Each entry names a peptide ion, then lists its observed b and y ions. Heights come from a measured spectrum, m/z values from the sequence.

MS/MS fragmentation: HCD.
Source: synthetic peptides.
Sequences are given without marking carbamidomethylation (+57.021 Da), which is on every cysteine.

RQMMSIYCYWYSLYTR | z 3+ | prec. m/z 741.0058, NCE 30
175.119	18	y1
276.167	5	y2
439.230	18	y3
455.717	6	b7^2
547.248	10	b4
552.314	12	y4
634.280	18	b5
639.346	74	y5
710.304	14	b10^2
747.364	54	b6
802.409	100	y6
910.427	31	b7
988.489	70	y7
1070.458	29	b8
1151.552	35	y8
1233.521	33	b9
1311.583	14	y9
1419.601	4	b10

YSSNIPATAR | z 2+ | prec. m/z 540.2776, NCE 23
175.119	1	y1
246.156	1	y2
251.103	13	b2
258.150	1	y5^2
314.692	1	y6^2
338.135	1	b3
347.204	1	y3
371.714	1	y7^2
415.230	3	y8^2
418.241	2	y4
452.178	7	b4
458.746	1	y9^2
515.294	100	y5
565.262	22	b5
628.378	6	y6
662.314	1	b6
733.352	1	b7
742.421	5	y7
829.453	15	y8
834.399	1	b8
905.436	1	b9
916.485	5	y9

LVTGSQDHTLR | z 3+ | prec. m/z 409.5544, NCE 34
175.119	42	y1
213.160	27	b2
263.658	14	y4^2
288.203	22	y2
321.172	7	y5^2
385.201	8	y6^2
389.251	50	y3
419.706	24	b8^2
428.717	35	y7^2
457.228	42	y8^2
507.752	36	y9^2
526.310	100	y4
641.337	77	y5
769.395	30	y6
838.405	4	b8
856.427	32	y7
913.449	34	y8
1014.496	8	y9

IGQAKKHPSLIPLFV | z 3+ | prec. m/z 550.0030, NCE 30
118.086	24	y1
171.113	1	b2
265.155	32	y2
299.171	3	b3
370.208	2	b4
530.817	8	b10^2
587.359	56	b11^2
635.885	27	b12^2
692.427	100	b13^2
765.961	36	b14^2
1060.626	2	b10
1173.710	5	b11

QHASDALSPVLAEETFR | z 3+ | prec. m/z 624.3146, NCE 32
175.119	11	y1
266.125	7	b2
305.633	1	b6^2
322.187	7	y2
337.162	6	b3
362.175	2	b7^2
376.682	1	y6^2
405.691	4	b8^2
423.235	15	y3
424.194	2	b4
433.224	1	y7^2
454.217	8	b9^2
503.751	3	b10^2
531.285	19	y9^2
539.221	4	b5
552.278	27	y4
560.293	1	b11^2
574.801	1	y10^2
610.258	33	b6
681.320	52	y5
723.342	25	b7
752.357	100	y6
810.374	30	b8
865.441	97	y7
907.427	1	b9
964.510	21	y8
1006.495	11	b10
1061.563	34	y9
1119.579	1	b11
1148.595	5	y10